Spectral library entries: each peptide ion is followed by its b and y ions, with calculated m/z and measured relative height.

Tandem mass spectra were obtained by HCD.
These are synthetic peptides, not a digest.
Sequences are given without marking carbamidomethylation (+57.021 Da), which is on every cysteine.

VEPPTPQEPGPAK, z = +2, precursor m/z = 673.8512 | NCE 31
147.1128 (20) "y1"
229.1183 (30) "b2"
412.2191 (30) "y8++"
469.2769 (60) "y5"
511.2693 (40) "y10++"
559.7957 (999) "y11++"
823.4308 (80) "y8"
924.4785 (20) "y9"
1021.5313 (60) "y10"
1118.5841 (60) "y11"

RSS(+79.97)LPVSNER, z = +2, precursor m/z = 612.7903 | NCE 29
175.1190 (410) "y1"
244.1404 (320) "b2"
304.1616 (50) "y2"
311.1414 (40) "b5++"
411.1388 (110) "b3"
418.2045 (50) "y3"
505.2365 (150) "y4"
524.2228 (70) "b4"
701.3577 (999) "y6"
720.3440 (120) "b6"
807.3760 (40) "b7"
814.4418 (669) "y7"
921.4189 (50) "b8"
981.4401 (140) "y8"
1050.4615 (130) "b9"
1068.4722 (40) "y9"

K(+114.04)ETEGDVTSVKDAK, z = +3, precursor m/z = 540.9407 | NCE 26
147.1128 (80) "y1"
218.1499 (549) "y2"
324.1898 (80) "y6++"
333.1768 (50) "y3"
372.1878 (150) "b2"
374.7136 (210) "y7++"
387.6669 (50) "b6++"
424.2478 (230) "y8++"
461.2718 (80) "y4"
473.2354 (40) "b3"
481.7613 (30) "y9++"
487.7249 (90) "b8++"
510.2720 (70) "y10++"
560.3402 (100) "y5"
574.7933 (80) "y11++"
602.2780 (60) "b4"
625.3171 (480) "y12++"
647.3723 (320) "y6"
659.2995 (30) "b5"
689.8384 (110) "y13++"
702.3361 (999) "b12++"
737.8546 (110) "b13++"
748.4199 (310) "y7"
774.3264 (519) "b6"
873.3948 (200) "b7"
974.4425 (50) "b8"
1019.5367 (40) "y10"

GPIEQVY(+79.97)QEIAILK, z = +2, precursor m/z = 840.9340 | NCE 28
147.1128 (210) "y1"
155.0815 (519) "b2"
260.1969 (500) "y2"
268.1656 (340) "b3"
373.2809 (250) "y3"
397.2082 (380) "b4"
444.3181 (400) "y4"
525.2667 (170) "b5"
557.4021 (150) "y5"
578.8043 (100) "y9++"
624.3351 (210) "b6"
642.8336 (80) "y10++"
686.4447 (170) "y6"
707.3549 (140) "y11++"
763.8969 (30) "y12++"
812.4233 (150) "y13++"
814.5033 (200) "y7"
867.3648 (30) "b7"
995.4234 (30) "b8"
1057.5330 (999) "y8"
1124.4659 (160) "b9"
1156.6013 (719) "y9"
1237.5500 (110) "b10"
1284.6599 (180) "y10"
1308.5872 (180) "b11"
1413.7025 (340) "y11"
1421.6713 (100) "b12"
1526.7866 (130) "y12"

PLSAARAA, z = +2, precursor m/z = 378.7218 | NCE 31
211.1441 (90) "b2"
298.1761 (20) "b3"
317.1932 (20) "y3"
388.2303 (40) "y4"
459.2674 (100) "y5"
546.2994 (999) "y6"
659.3835 (559) "y7"

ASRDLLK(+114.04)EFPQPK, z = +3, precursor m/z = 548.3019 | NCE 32
147.1128 (110) "y1"
159.0764 (30) "b2"
235.1421 (30) "y4++"
244.1656 (809) "y2"
308.6763 (20) "y5++"
372.2242 (40) "y3"
430.2045 (200) "b4"
449.7589 (130) "b7++"
469.2769 (739) "y4"
494.2665 (150) "y7++"
514.2802 (70) "b8++"
543.2885 (430) "b5"
550.8086 (30) "y8++"
587.8144 (40) "b9++"
616.3453 (549) "y5"
636.3408 (40) "b10++"
656.3726 (999) "b6"
664.8641 (40) "y10++"
700.3701 (30) "b11++"
742.9146 (20) "y11++"
745.3879 (619) "y6"
786.4307 (70) "y12++"
898.5105 (60) "b7"
987.5258 (140) "y7"
1027.5531 (100) "b8"
1174.6215 (40) "b9"

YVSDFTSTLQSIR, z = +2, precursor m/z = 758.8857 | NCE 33
175.1190 (110) "y1"
263.1390 (260) "b2"
288.2030 (30) "y2"
350.1711 (30) "b3"
375.2350 (100) "y3"
465.1980 (40) "b4"
503.2936 (100) "y4"
612.2664 (10) "b5"
616.3777 (100) "y5"
713.3141 (10) "b6"
717.4254 (130) "y6"
804.4574 (390) "y7"
905.5051 (470) "y8"
1052.5735 (270) "y9"
1167.6005 (170) "y10"
1254.6324 (999) "y11"
1353.7009 (30) "y12"

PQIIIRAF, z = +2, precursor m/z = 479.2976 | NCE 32
166.0863 (110) "y1"
226.1186 (599) "b2"
339.2027 (130) "b3"
361.2396 (20) "b6++"
393.2245 (70) "y3"
452.2867 (20) "b4"
506.3085 (210) "y4"
619.3926 (529) "y5"
732.4767 (999) "y6"
860.5353 (480) "y7"

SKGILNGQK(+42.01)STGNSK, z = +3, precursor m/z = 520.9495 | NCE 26
147.1128 (60) "y1"
216.1343 (140) "b2"
234.1448 (50) "y2"
253.6321 (20) "y5++"
297.1481 (50) "y6++"
335.6978 (50) "b7++"
348.1878 (20) "y3"
382.2009 (200) "y7++"
386.2398 (170) "b4"
399.7271 (30) "b8++"
405.2092 (190) "y4"
446.2302 (90) "y8++"
474.7409 (100) "y9++"
484.7798 (160) "b9++"
499.3239 (160) "b5"
506.2569 (340) "y5"
531.7623 (90) "y10++"
588.3044 (100) "y11++"
593.2889 (999) "y6"
613.3668 (110) "b6"
664.3519 (110) "b13++"
670.3882 (90) "b7"
673.3572 (20) "y13++"
763.3945 (509) "y7"
798.4468 (260) "b8"
948.4745 (30) "y9"
968.5524 (40) "b9"

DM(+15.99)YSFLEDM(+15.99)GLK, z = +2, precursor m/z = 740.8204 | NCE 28
147.1128 (60) "y1"
260.1969 (10) "y2"
263.0696 (999) "b2"
317.2183 (60) "y3"
426.1329 (230) "b3"
464.2537 (120) "y4"
513.1650 (100) "b4"
579.2807 (150) "y5"
609.7892 (10) "y10++"
660.2334 (20) "b5"
708.3232 (270) "y6"
773.3174 (20) "b6"
821.4073 (330) "y7"
968.4758 (320) "y8"
1055.5078 (400) "y9"
1218.5710 (370) "y10"

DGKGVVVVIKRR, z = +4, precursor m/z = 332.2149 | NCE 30
175.1190 (230) "y1"
230.1611 (20) "y3++"
257.5168 (20) "y6+++"
286.7032 (200) "y4++"
301.1506 (20) "b3"
331.2201 (20) "y2"
336.2374 (819) "y5++"
358.1721 (150) "b4"
385.7716 (999) "y6++"
435.3058 (230) "y7++"
457.2405 (400) "b5"
459.3150 (80) "y3"
513.3508 (80) "y9++"
556.3090 (110) "b6"
572.3991 (80) "y4"
671.4675 (20) "y5"